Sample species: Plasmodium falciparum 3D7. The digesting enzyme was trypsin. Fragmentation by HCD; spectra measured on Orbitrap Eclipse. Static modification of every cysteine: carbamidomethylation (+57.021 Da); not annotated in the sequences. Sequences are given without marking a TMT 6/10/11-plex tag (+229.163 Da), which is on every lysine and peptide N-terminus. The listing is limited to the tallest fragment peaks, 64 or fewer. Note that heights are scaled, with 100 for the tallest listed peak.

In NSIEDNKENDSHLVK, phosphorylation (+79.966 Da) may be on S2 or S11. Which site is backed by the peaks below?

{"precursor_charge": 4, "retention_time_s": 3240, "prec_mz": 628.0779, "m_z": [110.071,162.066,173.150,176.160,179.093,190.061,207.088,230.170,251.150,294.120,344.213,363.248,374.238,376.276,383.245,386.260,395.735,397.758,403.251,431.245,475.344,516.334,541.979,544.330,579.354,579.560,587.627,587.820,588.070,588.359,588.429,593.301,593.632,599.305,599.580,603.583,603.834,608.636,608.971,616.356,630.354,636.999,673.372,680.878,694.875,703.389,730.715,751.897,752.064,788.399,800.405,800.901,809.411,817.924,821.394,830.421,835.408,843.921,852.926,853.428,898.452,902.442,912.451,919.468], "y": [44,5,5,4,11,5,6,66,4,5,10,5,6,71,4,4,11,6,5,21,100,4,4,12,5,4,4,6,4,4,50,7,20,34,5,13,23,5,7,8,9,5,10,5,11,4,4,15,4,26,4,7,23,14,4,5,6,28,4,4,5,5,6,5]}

ion(s): b2 at 431.245, b5 at 788.399 and b10^2+ at 809.411 | fits: S11 | does not fit: S2. The residue carrying it is S11: NSIEDNKENDS(ph)HLVK.

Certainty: high, 99%
Peaks accounted for:
* 475.344 = y2
* 376.276 = y1
* 230.170 = intact tag
* 588.429 = y3
* 110.071 = immonium H
* 843.921 = b11-H3PO4^2+
* 788.399 = b5
* 603.834 = parent-H3PO4^4+ M+1
* 809.411 = b10^2+
* 431.245 = b2
* 751.897 = b9^2+
* 603.583 = parent-H3PO4^4+
* 544.330 = b3
* 694.875 = b8^2+
* 673.372 = b4
* 344.213 = b1
* 630.354 = b7^2+
* 800.901 = b10-NH3^2+
* 397.758 = y5-H3PO4^2+
* 912.451 = b12-H3PO4^2+
* 403.251 = a2
* 363.248 = y4^2+
* 902.442 = b6
* 800.405 = b10-H2O^2+
* 516.334 = a3
* 251.150 = internal HL